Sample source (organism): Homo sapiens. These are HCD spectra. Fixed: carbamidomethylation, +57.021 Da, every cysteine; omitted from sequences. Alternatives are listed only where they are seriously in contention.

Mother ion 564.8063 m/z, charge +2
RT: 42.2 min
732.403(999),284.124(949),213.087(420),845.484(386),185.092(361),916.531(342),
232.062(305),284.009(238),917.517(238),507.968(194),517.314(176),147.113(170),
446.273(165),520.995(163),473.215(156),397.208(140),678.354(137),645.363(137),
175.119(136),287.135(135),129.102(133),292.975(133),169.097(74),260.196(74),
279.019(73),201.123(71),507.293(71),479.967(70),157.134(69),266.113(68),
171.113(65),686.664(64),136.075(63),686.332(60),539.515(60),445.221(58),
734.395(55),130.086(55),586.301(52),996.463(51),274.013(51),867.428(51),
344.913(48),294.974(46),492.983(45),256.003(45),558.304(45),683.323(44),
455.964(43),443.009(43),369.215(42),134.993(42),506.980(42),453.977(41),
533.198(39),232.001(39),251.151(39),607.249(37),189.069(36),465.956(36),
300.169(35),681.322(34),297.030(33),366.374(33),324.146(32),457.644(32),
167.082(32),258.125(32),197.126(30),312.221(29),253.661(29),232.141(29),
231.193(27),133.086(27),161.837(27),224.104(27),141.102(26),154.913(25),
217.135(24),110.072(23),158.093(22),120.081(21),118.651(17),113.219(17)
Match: DPAISQAWIK
Confidence: 0.99
Molecular formula: C52H81N13O15 | Calculated monoisotopic mass: 1127.5975 Da | Precursor mass error: +0.5 ppm | Explained intensity: 59% | Backbone bonds with an ion: 9 of 9 | Observed mass: 1127.598 Da | Residues whose order the peaks leave open: none
Assignments: y6 = 732.403; b3 = 284.124; b2 = 213.087; y7 = 845.484; a2 = 185.092; y8 = 916.531; y4 = 517.314; y1 = 147.113; y3 = 446.273; internal SQAW = 473.215; b4 = 397.208; y5 = 645.363; internal SQA = 287.135; y1-H2O = 129.102; internal PA = 169.097; y2 = 260.196; internal IS = 201.123; y9 2+ = 507.293; b3-H2O = 266.113; y1-NH3 = 130.086; b7 = 683.323; a4 = 369.215; internal WI = 300.169; internal AW = 258.125; internal PA-CO = 141.102